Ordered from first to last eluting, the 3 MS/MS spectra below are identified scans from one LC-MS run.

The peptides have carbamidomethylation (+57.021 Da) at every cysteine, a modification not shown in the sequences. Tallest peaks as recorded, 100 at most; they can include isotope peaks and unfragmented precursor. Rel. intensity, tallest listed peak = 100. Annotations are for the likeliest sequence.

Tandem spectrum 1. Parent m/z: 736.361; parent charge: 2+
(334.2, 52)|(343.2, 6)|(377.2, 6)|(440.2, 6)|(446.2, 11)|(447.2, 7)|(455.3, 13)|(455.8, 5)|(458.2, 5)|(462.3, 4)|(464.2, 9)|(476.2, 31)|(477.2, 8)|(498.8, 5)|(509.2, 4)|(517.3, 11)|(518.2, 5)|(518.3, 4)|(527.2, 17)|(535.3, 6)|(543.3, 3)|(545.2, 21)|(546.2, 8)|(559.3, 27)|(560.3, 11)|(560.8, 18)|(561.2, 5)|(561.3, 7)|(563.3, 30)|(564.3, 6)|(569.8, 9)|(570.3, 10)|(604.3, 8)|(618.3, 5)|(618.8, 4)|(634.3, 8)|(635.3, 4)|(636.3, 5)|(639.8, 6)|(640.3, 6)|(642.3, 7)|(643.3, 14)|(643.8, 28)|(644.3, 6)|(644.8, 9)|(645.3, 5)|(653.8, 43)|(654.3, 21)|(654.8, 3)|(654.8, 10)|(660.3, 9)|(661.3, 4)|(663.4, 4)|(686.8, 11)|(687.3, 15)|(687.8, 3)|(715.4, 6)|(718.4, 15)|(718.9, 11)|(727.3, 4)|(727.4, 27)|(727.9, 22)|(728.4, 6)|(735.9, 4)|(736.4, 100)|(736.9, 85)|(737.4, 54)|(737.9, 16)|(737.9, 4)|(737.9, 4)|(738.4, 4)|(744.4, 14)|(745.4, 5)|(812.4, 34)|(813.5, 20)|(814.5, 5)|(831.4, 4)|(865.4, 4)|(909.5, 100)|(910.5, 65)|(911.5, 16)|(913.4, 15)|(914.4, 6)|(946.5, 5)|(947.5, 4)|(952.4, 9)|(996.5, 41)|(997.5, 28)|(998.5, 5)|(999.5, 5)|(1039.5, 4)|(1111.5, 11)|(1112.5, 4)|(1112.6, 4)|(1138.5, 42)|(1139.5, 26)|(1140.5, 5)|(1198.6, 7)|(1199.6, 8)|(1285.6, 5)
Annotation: y(3) (334.2); b(4)-H2O (343.2); y(8)++ (455.3); b(5)-H2O (458.2); y(4) (462.3); b(5) (476.2); b(5) M+1 (477.2); y(9)++ (498.8); a(6) (535.3); b(6)-H2O (545.2); y(5) (559.3); y(5) M+1 (560.3); b(6) (563.3); b(6) M+1 (564.3); b(11)++ (569.8); b(7)-H2O (642.3); y(12)++ (643.3); b(13)++ (653.8); b(7) (660.3); b(7) M+1 (661.3); y(13)++ (686.8); y(6) (715.4); parent-H2O++ (727.4); y(7) (812.4); y(7) M+1 (813.5); y(8) (909.5); y(8) M+1 (910.5); b(9) (913.4); b(9) M+1 (914.4); y(9) (996.5); y(9) M+1 (997.5); y(10) (1111.5); y(10) M+1 (1112.5); b(11) (1138.5); b(11) M+1 (1139.5); y(11) (1198.6); y(12) (1285.6)
Proposed sequence: VSSSDSPPRPQPAF
Match confidence: secure, 99%
Close rivals: nothing close
Intensity explained: 52% | Stretches of unproven order: P12-A13

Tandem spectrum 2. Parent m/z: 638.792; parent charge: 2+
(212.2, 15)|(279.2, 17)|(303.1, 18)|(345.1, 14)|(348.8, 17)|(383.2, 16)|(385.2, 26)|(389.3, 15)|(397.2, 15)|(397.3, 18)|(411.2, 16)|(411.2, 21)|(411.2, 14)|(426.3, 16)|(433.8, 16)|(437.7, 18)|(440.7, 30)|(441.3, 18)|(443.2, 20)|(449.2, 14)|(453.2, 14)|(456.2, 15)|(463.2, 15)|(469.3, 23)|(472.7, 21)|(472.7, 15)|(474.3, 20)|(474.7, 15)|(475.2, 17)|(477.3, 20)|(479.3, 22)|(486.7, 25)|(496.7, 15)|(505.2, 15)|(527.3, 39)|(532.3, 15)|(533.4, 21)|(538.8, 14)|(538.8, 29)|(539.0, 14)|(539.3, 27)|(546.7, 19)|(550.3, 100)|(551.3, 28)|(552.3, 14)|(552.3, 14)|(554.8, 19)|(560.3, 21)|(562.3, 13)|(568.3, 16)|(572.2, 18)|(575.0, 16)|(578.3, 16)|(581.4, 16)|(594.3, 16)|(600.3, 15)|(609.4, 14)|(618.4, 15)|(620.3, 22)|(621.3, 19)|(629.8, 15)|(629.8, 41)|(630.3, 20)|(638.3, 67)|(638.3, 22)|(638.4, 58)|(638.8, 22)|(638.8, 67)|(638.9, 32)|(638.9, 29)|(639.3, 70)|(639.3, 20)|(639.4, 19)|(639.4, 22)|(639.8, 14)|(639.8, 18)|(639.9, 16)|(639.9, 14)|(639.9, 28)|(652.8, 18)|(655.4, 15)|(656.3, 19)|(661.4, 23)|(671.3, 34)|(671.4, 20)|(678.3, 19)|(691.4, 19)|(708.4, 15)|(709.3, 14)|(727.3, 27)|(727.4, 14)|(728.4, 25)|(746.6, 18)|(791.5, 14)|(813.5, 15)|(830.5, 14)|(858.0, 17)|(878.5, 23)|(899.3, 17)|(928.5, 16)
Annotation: b(6)-NH3 (411.2); y(4) (453.2); b(7) (527.3); y(5) (550.3); y(5) M+1 (551.3); parent-H2O++ (629.8); b(8) (656.3); b(9) (727.3)
Proposed sequence: GGAAGNVEAPGETF
Match confidence: probable, 90%
Close rivals: nothing close
Intensity explained: 13% | Stretches of unproven order: G1-V7, G11-F14

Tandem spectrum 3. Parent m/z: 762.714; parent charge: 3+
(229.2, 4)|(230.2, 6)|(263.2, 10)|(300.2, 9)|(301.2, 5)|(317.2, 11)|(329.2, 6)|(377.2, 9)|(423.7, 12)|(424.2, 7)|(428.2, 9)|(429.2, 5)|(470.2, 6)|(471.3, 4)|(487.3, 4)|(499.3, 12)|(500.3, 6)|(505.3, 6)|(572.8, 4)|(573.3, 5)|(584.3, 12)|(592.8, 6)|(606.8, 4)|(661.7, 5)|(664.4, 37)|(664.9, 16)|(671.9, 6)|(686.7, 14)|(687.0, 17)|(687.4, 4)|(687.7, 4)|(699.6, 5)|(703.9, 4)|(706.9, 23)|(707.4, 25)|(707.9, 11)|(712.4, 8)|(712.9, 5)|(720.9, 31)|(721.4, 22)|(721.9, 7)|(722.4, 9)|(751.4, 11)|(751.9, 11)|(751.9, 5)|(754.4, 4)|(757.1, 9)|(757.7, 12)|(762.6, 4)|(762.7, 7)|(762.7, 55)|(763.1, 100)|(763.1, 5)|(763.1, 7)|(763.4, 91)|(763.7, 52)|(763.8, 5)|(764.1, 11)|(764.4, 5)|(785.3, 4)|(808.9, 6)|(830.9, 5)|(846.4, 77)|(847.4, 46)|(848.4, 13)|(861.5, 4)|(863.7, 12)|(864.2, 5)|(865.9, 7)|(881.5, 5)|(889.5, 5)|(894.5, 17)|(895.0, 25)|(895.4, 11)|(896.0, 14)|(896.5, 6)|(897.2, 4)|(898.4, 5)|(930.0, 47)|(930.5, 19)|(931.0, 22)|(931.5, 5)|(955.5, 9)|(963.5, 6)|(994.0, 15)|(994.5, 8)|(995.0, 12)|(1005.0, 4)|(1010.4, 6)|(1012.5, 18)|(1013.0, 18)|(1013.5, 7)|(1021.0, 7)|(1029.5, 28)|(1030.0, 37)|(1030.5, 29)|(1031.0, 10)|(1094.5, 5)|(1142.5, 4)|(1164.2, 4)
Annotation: b(2) (229.2); y(2) (263.2); b(3) (300.2); y(3) (377.2); y(7)++ (423.7); b(4) (428.2); y(4)-H2O (487.3); b(5) (499.3); y(4) (505.3); y(10)++ (572.8); b(13)++ (664.4); y(19)+++ (687.0); b(14)++ (720.9); y(13)++ (751.4); parent-H2O+++ (757.1); b(8) (785.3); y(14)++ (808.9); y(7) (846.4); y(7) M+1 (847.4); y(15)++ (865.9); y(16)++ (894.5); y(17)++ (930.0); b(18)++ (955.5); y(18)++ (994.0); b(19)++ (1012.5); y(19)++ (1030.0); b(11) (1142.5)
Proposed sequence: VEAQAGNDPFLKGIPEDKNPF
Match confidence: secure, 99%
Close rivals: nothing close
Intensity explained: 34% | Stretches of unproven order: V1-E2, P9-L11, K12-G13, P15-D17, P20-F21

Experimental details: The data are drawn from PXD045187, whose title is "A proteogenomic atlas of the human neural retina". Species: Homo sapiens. Recorded for this sample: material: neural retina; clinical group: healthy (no visual impairment). The proteins underwent chymotrypsin digestion. Instrument for these spectra: timsTOF Pro 2. Expect fragment mass errors of up to 0.5 m/z.